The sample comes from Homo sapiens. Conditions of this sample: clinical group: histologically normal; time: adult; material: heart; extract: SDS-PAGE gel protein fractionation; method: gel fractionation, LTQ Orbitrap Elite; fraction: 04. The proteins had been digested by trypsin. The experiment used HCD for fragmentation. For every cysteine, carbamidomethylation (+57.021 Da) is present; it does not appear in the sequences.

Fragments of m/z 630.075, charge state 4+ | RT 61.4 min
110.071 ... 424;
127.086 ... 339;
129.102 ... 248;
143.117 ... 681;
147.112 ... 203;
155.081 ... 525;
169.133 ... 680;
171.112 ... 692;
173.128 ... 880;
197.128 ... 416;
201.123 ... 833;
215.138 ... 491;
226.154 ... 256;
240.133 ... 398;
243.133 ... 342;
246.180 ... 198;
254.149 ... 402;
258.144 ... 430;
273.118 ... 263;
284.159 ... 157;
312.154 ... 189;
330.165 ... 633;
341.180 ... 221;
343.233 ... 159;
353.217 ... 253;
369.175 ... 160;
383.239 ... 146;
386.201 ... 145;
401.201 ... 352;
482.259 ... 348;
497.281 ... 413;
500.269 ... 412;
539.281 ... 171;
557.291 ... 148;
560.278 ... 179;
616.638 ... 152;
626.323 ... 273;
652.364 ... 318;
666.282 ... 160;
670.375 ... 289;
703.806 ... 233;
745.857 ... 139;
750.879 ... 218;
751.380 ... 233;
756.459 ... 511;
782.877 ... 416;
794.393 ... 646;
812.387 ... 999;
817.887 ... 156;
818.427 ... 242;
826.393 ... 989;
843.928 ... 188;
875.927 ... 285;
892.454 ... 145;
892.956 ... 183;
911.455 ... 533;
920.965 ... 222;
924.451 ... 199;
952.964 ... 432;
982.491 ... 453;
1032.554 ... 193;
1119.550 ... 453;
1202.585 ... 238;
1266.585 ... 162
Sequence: VASIEIGPVSGQIM[+15.9949]HAVGEEGGHVK
Confidence: 0.99
Mods: oxidation on M14; Chemical formula: C108H177N31O36S; Theoretical neutral mass: 2516.2693 Da; Explained intensity: 90%; Bond coverage: 18 of 24; Protein match: Titin (TTN, Q8WZ42); Position in protein: 32489-32513
Fragment matches:
ion	m/z
imm. H	110.07
int(GP-CO)	127.09
y1-H2O	129.10
a2	143.12
y1	147.11
int(GP)	155.08
int(PV-CO)	169.13
b2	171.11
int(SI-CO)	173.13
int(PV)	197.13
int(SI)	201.12
int(IE-CO)	215.14
b3-H2O	240.13
int(IE)	243.13
y2	246.18
int(GPV)	254.15
b3	258.14
int(SGQ)	273.12
int(PVS)	284.16
int(SIE-H2O)	312.15
int(SIE)	330.17
int(GPVS)	341.18
b4-H2O	353.22
y3	383.24
int(SGQI)	386.20
int(ASIE)	401.20
b5-H2O	482.26
y5	497.28
b5	500.27
y11++	560.28
y18+++	616.64
y6	626.32
b7-H2O	652.36
b7	670.38
y14-NH3++	745.86
y15-CH4SO++	750.88
y15-CH4SO++ isotope	751.38
y15++	782.88
y16-CH4SO++	794.39
y8	812.39
y16-NH3++	817.89
y16++	826.39
y17-CH4SO++	843.93
y17++	875.93
y18-CH4SO++	892.45
y18-CH4SO++ isotope	892.96
y9	911.46
y19-CH4SO++	920.97
y18++	924.45
y19++	952.96
y10	982.49
y11	1119.55
y12-CH4SO	1202.59
y12	1266.59